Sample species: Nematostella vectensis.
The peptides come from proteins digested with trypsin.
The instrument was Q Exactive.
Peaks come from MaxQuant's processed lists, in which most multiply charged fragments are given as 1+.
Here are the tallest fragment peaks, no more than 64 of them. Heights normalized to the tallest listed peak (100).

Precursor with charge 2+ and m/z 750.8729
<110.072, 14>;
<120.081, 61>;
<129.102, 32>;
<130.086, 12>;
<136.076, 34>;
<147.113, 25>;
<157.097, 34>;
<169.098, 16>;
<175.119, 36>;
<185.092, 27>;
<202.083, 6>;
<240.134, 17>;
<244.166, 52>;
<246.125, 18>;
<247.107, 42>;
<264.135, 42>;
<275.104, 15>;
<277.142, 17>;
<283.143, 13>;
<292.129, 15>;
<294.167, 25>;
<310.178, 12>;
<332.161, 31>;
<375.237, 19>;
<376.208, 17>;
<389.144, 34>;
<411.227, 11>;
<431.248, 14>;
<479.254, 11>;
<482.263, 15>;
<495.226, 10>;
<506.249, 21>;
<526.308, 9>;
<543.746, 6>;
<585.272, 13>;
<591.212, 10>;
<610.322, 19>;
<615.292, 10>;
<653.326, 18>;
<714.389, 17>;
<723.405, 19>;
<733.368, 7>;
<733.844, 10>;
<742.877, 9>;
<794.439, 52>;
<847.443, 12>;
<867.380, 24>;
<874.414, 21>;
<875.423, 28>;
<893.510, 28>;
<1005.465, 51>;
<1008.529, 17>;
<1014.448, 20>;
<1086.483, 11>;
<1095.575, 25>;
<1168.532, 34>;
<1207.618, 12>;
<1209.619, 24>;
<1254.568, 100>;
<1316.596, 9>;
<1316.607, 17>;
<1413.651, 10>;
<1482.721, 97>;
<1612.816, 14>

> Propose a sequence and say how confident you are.
QYNSDVALQATYK
Confidence: very strong, 99%

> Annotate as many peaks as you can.
m/z 794.439: y7+
m/z 264.135: a2+
m/z 389.144: b3-NH3+
m/z 136.076: imm Y
m/z 129.102: y1-H2O+
m/z 893.510: y8+
m/z 147.113: y1+
m/z 1095.575: y10+
m/z 1209.619: y11+
m/z 723.405: y6+
m/z 610.322: y5+
m/z 1008.529: y9+
m/z 482.263: y4+
m/z 275.104: b2-NH3+
m/z 292.129: b2+
m/z 310.178: y2+
m/z 130.086: y1-NH3+
m/z 411.227: y3+
m/z 591.212: b5-NH3+

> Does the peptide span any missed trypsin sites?
No missed sites.

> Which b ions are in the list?
b2.